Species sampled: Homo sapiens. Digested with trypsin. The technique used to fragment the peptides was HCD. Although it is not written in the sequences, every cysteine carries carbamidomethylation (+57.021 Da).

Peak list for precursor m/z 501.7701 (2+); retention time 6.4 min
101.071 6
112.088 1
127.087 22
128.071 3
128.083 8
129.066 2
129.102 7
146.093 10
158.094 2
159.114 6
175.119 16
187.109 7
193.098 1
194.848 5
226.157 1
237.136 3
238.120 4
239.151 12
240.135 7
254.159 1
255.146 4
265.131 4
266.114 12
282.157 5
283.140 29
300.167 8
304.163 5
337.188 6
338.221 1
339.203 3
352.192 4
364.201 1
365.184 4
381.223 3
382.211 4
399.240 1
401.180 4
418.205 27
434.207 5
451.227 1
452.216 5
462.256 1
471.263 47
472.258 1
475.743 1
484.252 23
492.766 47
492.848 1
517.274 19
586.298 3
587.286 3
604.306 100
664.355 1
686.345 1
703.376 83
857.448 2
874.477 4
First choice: (+43.01)-QKVSVNER
Confidence in the match: 65%
Close rivals: QK(+43.01)VSVNER (35%)
Protein: Haptoglobin (HP, P00738)
Position in protein: 254-261
Ion assignments (first sequence): imm(Q) = 101.071 | imm(R-NH3) = 112.088 | y1-NH3 = 158.094 | VS-CO internal = 159.114 | y1 = 175.119 | VS internal = 187.109 | b2-H2O = 282.157 | b2-NH3 = 283.140 | b2 = 300.167 | y2 = 304.163 | y6^2 = 352.192 | b3-H2O = 381.223 | b3-NH3 = 382.211 | b3 = 399.240 | y3-NH3 = 401.180 | y3 = 418.205 | parent-H2O^2 = 492.766 | y4 = 517.274 | y5-H2O = 586.298 | y5 = 604.306 | y6-NH3 = 686.345 | y6 = 703.376